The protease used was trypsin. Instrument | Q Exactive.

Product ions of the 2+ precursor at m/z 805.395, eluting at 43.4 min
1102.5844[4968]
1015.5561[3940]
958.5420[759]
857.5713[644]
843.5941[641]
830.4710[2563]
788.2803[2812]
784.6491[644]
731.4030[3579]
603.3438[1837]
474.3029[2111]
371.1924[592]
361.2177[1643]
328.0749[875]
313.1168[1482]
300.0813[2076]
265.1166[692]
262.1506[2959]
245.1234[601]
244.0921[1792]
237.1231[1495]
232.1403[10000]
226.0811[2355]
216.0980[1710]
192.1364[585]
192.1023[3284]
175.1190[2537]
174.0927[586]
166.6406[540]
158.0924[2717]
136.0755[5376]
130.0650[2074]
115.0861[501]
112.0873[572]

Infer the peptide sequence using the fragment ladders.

Precursor at m/z 805.395 and 2+, hence neutral mass 1608.775 Da.

y ions, from the C-terminus, starting at water plus a proton (19.018):
y1 175.1190: +156.1012 = R
y2 262.1506: +87.0316 = S
y3 361.2177: +99.0671 = V
y4 474.3029: +113.0852 = L/I
y5 603.3438: +129.0409 = E
y6 731.4030: +128.0592 = Q
y7 830.4710: +99.0680 = V
y8 958.5420: +128.0710 = Q
y9 1015.5561: +57.0141 = G
y10 1102.5844: +87.0283 = S
From the last y ion to the intact peptide (MH+): 507.20 = an open gap

The steps fix <507.20>SGQVQELVSR, where a mass stands for residues that they leave open. Mass does not tell L from I, so L stands for either.

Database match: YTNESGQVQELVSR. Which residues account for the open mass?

YTNE accounts for the 507.20 gap (calc. 507.197).
The peptide's calculated mass is 1608.774 Da.

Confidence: high
Fragment ions:
mz,ion
112.0873,imm(R-NH3)
136.0755,imm(Y)
158.0924,y1-NH3
175.1190,y1
216.0980,int. TN
226.0811,int. NE-H2O
237.1231,a2
244.0921,int. NE
245.1234,y2-NH3
262.1506,y2
265.1166,b2
361.2177,y3
371.1924,int. QEL
474.3029,y4
603.3438,y5
731.4030,y6
830.4710,y7
958.5420,y8
1015.5561,y9
1102.5844,y10